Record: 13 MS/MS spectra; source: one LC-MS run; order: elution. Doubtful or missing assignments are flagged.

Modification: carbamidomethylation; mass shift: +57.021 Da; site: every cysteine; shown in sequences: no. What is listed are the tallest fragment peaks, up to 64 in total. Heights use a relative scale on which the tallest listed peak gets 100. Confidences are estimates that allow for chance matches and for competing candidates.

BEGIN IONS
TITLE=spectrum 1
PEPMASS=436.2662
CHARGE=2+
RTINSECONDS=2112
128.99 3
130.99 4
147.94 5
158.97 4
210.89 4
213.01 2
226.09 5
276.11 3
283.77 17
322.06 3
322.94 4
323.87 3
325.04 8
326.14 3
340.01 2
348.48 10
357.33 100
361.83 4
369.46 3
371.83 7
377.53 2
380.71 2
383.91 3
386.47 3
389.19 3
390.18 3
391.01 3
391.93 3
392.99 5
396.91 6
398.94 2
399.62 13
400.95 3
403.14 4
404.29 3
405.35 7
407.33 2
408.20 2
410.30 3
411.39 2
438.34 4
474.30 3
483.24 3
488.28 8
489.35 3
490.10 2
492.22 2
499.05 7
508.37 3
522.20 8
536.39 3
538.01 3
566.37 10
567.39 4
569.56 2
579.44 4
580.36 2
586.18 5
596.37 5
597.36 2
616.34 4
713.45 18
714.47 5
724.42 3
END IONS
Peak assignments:
ion	m/z
y1	147.94
b2	158.97
y2	276.11
y6-18^2+	348.48
y6^2+	357.33
y3	389.19
b5	483.24
y4	488.28
y4 M+1	489.35
b6	596.37
b6 M+1	597.36
y5	616.34
y6	713.45
y6 M+1	714.47
b7	724.42
Peptide matches: {"SAPKVLKE": "almost certain"}
Elemental formula: C39H70N10O12

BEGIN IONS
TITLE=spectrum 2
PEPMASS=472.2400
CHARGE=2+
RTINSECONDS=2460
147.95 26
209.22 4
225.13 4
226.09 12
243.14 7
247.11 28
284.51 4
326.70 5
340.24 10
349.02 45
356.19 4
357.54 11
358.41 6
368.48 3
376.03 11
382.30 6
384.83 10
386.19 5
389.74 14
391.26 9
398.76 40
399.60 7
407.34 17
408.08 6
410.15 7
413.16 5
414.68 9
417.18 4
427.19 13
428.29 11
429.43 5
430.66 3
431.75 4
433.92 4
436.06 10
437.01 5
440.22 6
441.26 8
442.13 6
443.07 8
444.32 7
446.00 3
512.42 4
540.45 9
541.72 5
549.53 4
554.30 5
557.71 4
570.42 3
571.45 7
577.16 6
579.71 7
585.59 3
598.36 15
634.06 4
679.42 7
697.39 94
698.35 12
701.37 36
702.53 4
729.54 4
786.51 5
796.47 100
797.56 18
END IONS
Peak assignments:
ion	m/z
y1	147.95
b2-18	225.13
b2-17	226.09
b2	243.14
y2	247.11
b3	340.24
b7^2+	398.76
a4	441.26
b5	598.36
b6-18	679.42
b6	697.39
b6 M+1	698.35
y6	701.37
y6 M+1	702.53
b7	796.47
b7 M+1	797.56
Peptide matches: {"NKPEEVVE": "highly likely"}
Elemental formula: C40H66N10O16

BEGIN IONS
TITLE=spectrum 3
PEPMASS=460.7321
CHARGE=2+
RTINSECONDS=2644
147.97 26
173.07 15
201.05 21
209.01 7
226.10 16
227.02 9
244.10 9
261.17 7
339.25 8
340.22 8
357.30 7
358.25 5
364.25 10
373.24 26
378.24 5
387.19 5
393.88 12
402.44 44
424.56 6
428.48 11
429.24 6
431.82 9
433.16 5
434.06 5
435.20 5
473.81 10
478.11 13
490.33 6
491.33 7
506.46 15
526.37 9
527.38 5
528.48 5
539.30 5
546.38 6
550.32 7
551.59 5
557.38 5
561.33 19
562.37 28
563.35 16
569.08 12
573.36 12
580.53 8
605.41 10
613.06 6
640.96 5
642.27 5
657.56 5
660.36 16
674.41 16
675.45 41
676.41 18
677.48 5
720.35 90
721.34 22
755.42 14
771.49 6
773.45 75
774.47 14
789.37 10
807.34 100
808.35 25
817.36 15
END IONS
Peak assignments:
ion	m/z
y1	147.97
a2	173.07
b2	201.05
y2	261.17
b5	573.36
y5	605.41
b6-18	642.27
b6	660.36
y6	720.35
y6 M+1	721.34
b7-18	755.42
b7	773.45
b7 M+1	774.47
y7-18	789.37
y7	807.34
y7 M+1	808.35
Peptide matches: {"ISDKESLE": "highly likely"}
Elemental formula: C38H65N9O17

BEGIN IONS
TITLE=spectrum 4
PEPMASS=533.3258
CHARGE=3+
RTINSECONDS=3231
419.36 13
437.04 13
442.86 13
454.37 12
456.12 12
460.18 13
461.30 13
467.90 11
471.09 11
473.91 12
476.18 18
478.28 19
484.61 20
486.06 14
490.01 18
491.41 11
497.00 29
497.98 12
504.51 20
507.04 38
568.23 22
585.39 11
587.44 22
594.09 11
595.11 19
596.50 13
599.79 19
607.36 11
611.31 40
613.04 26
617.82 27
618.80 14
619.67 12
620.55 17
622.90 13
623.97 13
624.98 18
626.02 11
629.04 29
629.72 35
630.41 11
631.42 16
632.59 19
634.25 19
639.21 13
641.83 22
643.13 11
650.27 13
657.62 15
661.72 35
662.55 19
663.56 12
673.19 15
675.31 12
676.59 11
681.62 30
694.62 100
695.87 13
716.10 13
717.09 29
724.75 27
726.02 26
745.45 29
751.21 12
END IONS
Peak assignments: no ion series assigned
Peptide matches: none found

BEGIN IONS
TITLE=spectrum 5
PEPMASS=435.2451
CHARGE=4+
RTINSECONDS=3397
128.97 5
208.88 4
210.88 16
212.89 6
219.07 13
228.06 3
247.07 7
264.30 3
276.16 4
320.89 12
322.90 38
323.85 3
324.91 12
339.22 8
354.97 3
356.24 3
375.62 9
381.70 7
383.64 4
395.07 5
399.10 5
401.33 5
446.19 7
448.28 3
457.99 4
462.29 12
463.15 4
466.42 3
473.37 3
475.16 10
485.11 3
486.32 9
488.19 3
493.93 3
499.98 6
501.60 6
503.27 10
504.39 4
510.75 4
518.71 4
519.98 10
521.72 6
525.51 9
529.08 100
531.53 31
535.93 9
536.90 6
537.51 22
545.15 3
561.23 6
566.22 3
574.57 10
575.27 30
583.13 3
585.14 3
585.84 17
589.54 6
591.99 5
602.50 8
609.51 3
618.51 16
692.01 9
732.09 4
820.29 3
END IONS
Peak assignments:
ion	m/z
y2	276.16
b3-17 or b6^2+	339.22
b3	356.24
y4	446.19
y8^2+ or a4	475.16
b4-17	486.32
b4	503.27
b4 M+1	504.39
b9^2+	525.51
y9^2+	531.53
y14^3+	537.51
y5	561.23
y10^2+	575.27
y11^2+	618.51
y12^2+	692.01
y7	820.29
Peptide matches: {"KLNFSSLKMKDAVKE": "almost certain"}
Elemental formula: C77H132N20O23S

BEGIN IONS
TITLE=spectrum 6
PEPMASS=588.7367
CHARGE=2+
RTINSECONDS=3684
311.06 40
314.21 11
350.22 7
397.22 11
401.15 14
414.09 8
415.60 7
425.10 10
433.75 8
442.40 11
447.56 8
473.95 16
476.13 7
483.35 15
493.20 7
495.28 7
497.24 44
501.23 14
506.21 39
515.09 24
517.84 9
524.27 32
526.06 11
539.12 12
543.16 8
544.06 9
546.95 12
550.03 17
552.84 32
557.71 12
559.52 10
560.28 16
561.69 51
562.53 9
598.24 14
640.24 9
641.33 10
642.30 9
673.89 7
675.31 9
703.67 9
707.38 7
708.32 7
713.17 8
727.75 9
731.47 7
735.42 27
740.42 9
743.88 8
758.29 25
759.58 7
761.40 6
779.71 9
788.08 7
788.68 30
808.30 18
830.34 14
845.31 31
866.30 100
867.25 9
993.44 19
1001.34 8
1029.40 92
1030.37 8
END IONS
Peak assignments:
ion	m/z
y2	311.06
b3-18	314.21
b4-18	401.15
y6-18^2+	414.09
b7^2+	433.75
y7^2+	473.95
y8^2+	524.27
y4	598.24
a6	707.38
b6	735.42
y5	758.29
y6	845.31
b7	866.30
b7 M+1	867.25
b8	1029.40
Peptide matches: {"[+42.0106]-STTSCRMYE": "almost certain"}
Elemental formula: C46H73N13O19S2

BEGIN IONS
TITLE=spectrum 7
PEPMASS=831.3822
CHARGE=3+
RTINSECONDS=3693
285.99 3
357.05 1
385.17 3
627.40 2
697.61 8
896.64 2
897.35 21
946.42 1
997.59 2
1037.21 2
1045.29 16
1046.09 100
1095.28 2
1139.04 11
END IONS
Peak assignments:
ion	m/z
b3-18	285.99
b4-18	385.17
y18^3+	697.61
y15^2+ or a9	897.35
y18^2+	1045.29
Peptide matches: {"SESVPTVPQTTRPGPRCYNCGE": "about even"}

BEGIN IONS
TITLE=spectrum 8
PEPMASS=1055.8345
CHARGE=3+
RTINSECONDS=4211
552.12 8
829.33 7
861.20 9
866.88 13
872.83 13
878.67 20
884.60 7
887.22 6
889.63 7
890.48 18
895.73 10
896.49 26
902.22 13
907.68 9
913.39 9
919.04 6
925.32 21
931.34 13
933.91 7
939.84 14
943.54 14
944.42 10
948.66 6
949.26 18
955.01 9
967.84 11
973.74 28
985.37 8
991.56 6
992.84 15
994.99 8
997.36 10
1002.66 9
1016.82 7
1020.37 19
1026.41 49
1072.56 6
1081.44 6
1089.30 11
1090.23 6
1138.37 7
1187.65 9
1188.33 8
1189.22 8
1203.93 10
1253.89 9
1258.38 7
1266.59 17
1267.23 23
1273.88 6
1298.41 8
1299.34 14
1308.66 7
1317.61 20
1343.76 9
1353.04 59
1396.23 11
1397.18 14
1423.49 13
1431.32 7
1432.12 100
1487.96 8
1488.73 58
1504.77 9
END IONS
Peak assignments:
ion	m/z
b26^3+	878.67
b27^3+	902.22
b28^3+ or y28-18^3+	931.34
b29^3+	955.01
b20^2+	1016.82
b31^3+	1026.41
b21^2+	1081.44
b11	1089.30
b11 M+1	1090.23
b25^2+	1266.59
b27-18^2+	1343.76
b27^2+	1353.04
b28^2+ or y28-18^2+	1396.23
b29^2+	1432.12
Peptide matches: {"SAPTNVSDSTEPKASEVDSEEKSGVTASAITA": "highly likely"}
Elemental formula: C129H213N35O57

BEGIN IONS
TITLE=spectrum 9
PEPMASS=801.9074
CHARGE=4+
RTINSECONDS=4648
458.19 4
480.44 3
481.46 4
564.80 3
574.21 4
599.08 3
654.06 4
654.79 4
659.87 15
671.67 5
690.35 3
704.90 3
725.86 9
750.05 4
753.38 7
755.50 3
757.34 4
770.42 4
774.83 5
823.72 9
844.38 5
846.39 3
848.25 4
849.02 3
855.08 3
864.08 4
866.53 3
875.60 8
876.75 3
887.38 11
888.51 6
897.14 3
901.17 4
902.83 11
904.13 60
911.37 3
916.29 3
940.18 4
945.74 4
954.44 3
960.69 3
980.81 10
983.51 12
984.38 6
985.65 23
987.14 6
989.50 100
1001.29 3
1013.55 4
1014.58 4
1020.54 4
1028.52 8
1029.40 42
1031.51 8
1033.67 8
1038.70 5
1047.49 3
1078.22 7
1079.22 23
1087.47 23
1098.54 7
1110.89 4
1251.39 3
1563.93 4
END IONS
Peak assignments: no ion series assigned
Peptide matches: no peptide assigned

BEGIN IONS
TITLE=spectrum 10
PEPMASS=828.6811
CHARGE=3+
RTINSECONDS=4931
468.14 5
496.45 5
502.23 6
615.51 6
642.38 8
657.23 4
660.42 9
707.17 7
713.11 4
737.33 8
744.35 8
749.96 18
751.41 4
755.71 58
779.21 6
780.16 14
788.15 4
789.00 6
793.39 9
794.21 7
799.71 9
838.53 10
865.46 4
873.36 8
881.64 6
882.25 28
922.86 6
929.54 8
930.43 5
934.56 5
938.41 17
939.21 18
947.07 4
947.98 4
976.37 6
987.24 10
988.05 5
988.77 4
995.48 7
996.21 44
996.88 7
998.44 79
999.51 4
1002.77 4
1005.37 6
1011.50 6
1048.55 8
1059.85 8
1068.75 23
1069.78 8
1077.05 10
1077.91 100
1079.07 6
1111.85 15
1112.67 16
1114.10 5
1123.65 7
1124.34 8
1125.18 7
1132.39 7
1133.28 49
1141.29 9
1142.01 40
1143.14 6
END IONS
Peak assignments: no ion series assigned
Peptide matches: no confident match

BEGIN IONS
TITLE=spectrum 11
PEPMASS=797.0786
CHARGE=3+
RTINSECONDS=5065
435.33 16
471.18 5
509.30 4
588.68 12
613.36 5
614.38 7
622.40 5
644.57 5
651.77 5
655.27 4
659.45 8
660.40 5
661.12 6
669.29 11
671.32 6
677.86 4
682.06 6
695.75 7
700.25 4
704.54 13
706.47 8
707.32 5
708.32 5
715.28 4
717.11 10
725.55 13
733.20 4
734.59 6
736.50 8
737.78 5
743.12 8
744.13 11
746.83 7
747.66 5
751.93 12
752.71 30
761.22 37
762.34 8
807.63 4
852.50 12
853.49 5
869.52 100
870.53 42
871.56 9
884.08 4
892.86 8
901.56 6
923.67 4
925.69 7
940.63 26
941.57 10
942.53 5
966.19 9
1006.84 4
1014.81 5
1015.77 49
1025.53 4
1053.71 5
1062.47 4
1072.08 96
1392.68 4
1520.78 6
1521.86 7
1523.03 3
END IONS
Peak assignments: no ion series assigned
Peptide matches: no peptide assigned

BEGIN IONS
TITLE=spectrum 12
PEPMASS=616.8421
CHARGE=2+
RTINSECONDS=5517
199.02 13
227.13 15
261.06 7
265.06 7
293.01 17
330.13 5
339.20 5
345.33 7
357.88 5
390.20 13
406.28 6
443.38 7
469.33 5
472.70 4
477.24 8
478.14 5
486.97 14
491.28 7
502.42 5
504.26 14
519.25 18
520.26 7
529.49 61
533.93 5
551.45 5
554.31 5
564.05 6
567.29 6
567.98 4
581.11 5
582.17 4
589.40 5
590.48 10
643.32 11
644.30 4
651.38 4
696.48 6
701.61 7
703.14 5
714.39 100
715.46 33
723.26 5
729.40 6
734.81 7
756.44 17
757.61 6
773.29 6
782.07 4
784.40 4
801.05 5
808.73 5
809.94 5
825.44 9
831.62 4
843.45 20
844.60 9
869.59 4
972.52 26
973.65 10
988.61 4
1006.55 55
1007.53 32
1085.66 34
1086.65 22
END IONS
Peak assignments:
ion	m/z
b2	227.13
y2	261.06
b3	390.20
b8^2+	486.97
a4	491.28
y4	504.26
b4	519.25
b4 M+1	520.26
y6-18	696.48
y6	714.39
y6 M+1	715.46
b6	729.40
y7-18	825.44
y7	843.45
y7 M+1	844.60
b8	972.52
b8 M+1	973.65
y8	1006.55
y8 M+1	1007.53
b9	1085.66
b9 M+1	1086.65
Peptide matches: {"ILYEPLKDLE": "almost certain"}
Elemental formula: C58H93N11O18

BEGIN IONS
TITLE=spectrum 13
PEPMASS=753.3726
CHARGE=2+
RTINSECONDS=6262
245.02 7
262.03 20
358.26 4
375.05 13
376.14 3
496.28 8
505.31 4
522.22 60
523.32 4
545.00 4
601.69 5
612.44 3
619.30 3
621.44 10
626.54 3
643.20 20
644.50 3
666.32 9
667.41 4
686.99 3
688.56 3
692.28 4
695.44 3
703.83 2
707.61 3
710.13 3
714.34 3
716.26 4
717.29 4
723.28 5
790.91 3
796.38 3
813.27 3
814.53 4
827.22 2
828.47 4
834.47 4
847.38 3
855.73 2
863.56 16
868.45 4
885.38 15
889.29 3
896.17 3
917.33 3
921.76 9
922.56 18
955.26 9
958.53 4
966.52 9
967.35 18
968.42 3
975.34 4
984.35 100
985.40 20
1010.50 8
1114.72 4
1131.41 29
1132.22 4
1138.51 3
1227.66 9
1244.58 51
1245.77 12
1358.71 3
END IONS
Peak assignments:
ion	m/z
y2-17	245.02
y2	262.03
y3	375.05
y3 M+1	376.14
y4	522.22
y4 M+1	523.32
y5	621.44
y6-18	716.26
b8-17	868.45
b8	885.38
b9-18	966.52
b9-17	967.35
b9-17 M+1	968.42
b9	984.35
b9 M+1	985.40
b10	1131.41
b10 M+1	1132.22
b11-17	1227.66
b11	1244.58
b11 M+1	1245.77
Peptide matches: {"LNEEQASLVFLEN": "highly likely"}
Elemental formula: C66H104N16O24

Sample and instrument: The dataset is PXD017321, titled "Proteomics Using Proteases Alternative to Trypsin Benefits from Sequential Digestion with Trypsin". The sample was sourced from Schizosaccharomyces pombe OY26. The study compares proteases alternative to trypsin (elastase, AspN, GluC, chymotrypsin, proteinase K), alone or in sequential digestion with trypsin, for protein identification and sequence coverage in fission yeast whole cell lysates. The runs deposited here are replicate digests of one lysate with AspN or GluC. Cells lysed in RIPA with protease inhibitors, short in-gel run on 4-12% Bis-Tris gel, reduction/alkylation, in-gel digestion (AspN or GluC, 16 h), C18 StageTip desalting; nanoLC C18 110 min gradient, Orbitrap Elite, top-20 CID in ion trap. Sample conditions: strain: oy26; material: whole cell lysate; extract: in-gel digest with GluC. Digest: Glu-C. Measured on LTQ Orbitrap Elite (CID). MS2 resolution: low (0.5 m/z tolerance).